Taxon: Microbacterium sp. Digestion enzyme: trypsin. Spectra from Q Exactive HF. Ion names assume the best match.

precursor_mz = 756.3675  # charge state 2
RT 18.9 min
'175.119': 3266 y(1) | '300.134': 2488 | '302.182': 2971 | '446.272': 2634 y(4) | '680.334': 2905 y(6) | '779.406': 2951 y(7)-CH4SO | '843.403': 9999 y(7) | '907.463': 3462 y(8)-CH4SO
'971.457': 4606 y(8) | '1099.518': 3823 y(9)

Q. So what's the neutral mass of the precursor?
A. The value is 1510.720 Da, the product of (m/z − 1.00728) and 2.

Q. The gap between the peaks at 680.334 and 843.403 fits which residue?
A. The gap equals 163.069 and corresponds to tyrosine (Y), which has a residue mass of 163.063.

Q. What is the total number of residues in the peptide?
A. 13 residues long.

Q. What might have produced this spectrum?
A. IGNQQQYM[+15.9949]SSLAR (confidence 99%)

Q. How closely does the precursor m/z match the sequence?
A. +0.4 ppm, based on a calculated m/z of 756.3672.

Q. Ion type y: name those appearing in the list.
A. y1, y4, y6, y7, y8 and y9.